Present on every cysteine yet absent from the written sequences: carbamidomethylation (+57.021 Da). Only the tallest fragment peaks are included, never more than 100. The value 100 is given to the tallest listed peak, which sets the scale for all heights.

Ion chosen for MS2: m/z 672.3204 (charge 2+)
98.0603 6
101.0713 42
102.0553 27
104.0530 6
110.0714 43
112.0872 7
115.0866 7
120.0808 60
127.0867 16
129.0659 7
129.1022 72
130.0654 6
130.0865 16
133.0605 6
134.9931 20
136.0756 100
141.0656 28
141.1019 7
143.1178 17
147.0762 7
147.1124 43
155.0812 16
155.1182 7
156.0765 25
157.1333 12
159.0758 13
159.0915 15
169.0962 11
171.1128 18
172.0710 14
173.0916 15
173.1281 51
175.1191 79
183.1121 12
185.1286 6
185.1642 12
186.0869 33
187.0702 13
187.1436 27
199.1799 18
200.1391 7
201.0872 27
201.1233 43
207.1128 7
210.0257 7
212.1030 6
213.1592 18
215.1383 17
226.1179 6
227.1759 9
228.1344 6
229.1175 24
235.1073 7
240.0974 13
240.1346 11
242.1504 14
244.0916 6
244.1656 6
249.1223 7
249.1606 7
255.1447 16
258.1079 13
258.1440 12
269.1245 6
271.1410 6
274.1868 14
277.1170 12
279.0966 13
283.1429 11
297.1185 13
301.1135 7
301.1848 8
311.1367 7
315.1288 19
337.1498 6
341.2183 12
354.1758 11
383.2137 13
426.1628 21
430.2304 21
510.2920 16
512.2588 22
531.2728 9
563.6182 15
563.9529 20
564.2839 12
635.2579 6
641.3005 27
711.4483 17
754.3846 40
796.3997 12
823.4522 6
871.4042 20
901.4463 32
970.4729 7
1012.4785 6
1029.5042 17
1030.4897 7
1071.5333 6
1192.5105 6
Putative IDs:
- GGAEQFLEEAHR [confident, 99%]
Modified residues: none
Formula: C57H86N18O20
Calculated monoisotopic mass: 1342.6266 Da
Error: -0.2 ppm
Backbone bonds with an ion: 8 of 11
Source protein: T-complex protein 1 subunit eta (PANT1444_LOCUS7089, A0A7S0EGC6)
Location: 402-413
Ion assignments:
175.1191 → y1
383.2137 → y3
512.2588 → y4
641.3005 → y5
754.3846 → y6
901.4463 → y7
1029.5042 → y8
186.0869 → b3
315.1288 → b4
1012.4785 → y8-NH3
297.1185 → b4-H2O
426.1628 → b5-NH3
240.0974 → internal-GAE-H2O
258.1079 → internal-GAE
101.0713 → Q immonium
102.0553 → E immonium
110.0714 → H immonium
112.0872 → R-NH3 immonium
120.0808 → F immonium

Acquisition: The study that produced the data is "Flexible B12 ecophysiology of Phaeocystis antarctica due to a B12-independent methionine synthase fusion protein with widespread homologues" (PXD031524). Source organism: Phaeocystis antarctica. The protease here was trypsin. Acquisition was done on Q Exactive.